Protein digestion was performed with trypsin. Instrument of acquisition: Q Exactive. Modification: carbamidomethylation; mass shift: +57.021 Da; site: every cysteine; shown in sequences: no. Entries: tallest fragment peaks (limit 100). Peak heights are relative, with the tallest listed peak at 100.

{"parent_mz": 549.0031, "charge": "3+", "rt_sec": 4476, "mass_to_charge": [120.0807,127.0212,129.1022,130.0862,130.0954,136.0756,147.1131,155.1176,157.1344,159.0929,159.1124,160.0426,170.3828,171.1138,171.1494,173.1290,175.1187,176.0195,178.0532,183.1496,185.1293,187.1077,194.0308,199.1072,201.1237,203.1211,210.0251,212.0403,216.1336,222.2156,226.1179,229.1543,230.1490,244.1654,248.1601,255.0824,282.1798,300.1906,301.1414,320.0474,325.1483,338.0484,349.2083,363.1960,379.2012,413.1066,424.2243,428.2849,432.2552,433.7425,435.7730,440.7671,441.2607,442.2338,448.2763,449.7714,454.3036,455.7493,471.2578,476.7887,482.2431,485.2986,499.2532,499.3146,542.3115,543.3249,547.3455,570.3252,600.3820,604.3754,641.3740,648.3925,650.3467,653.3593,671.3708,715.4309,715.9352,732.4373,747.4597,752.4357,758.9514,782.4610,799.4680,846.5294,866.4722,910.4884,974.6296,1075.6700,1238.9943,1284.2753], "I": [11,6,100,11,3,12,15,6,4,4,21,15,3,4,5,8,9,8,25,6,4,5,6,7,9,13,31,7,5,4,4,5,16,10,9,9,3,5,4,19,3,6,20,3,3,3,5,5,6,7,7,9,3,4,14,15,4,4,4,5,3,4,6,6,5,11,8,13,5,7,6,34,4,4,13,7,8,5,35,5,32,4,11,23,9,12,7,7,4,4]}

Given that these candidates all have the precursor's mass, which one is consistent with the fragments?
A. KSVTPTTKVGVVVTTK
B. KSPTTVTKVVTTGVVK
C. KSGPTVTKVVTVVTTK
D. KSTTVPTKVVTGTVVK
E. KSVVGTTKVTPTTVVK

Option: C; peptide: KSGPTVTKVVTVVTTK. Ion matches (b and y): 8 for A, 6 for B, 18 for C, 7 for D and 6 for E.

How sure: 0.99
Assignments: y1-H2O+ at 129.10, y1-NH3+ at 130.09, y1+ at 147.11, b2-NH3+ at 199.11, b2+ at 216.13, y2-H2O+ at 230.15, y2+ at 248.16, internal VVT-H2O at 282.18, internal VVT at 300.19, y3+ at 349.21, internal VTKV at 428.28, b9-H2O++ at 440.77, b9-NH3++ at 441.26, y4+ at 448.28, b9++ at 449.77, b5+ at 471.26, precursor-NH3+++ at 543.32, y5+ at 547.35, b6+ at 570.33, y6+ at 648.39, b7-H2O+ at 653.36, b7+ at 671.37, y14++ at 715.43, y14++ 13C at 715.94, y7+ at 747.46, y15++ at 758.95, b8+ at 799.47, y8+ at 846.53, y9+ at 974.63, y10+ at 1075.67